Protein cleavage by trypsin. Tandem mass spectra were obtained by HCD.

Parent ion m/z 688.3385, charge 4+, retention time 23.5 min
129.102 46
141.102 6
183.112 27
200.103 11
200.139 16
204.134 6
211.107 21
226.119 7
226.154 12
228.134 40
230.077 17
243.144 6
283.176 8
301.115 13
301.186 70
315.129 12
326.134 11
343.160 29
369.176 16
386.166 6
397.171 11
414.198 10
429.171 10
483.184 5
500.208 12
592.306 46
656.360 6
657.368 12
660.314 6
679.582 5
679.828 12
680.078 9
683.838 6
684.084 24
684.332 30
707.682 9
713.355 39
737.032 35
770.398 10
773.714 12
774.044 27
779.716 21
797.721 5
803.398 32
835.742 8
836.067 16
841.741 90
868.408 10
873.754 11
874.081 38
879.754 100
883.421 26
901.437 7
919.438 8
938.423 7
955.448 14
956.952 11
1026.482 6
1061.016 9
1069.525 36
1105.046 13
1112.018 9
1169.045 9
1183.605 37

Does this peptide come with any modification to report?
Negative.

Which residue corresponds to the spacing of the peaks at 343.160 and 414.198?
They sit 71.038 apart, and that matches alanine (A) (residue mass 71.037).

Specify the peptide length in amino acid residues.
Residue count: 25.

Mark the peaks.
y2 = 204.134; y3 = 301.186; y6 = 657.368; y8 = 901.437; y11 = 1183.605; y11++ = 592.306; y12++ = 656.360; y14++ = 770.398; y17++ = 956.952; y19++ = 1069.525; y19+++ = 713.355; y20++ = 1105.046; y20+++ = 737.032; y21+++ = 779.716; y22+++ = 803.398; y23+++ = 841.741; y24+++ = 879.754; b2 = 228.134; b3 = 343.160; b4 = 414.198; b18+++ = 660.314; y1-H2O = 129.102; y3-H2O = 283.176; y8-H2O = 883.421; y19-NH3++ = 1061.016; b2-NH3 = 211.107; b3-NH3 = 326.134; b4-NH3 = 397.171; a2 = 200.139; parent-H2O++++ = 683.838; parent-NH3++++ = 684.084; int. AQ = 200.103; int. PK = 226.154; int. ND = 230.077; int. NK = 243.144; int. NDA = 301.115; int. DAQ = 315.129; int. DAQA = 386.166; int. NDAQ = 429.171; parent-NH3++++ isotope = 684.332

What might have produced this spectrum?
1) LNDAQAPKEEDNNKPGKEDNNKPGK, firm

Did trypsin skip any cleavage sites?
2, after K8 and K17.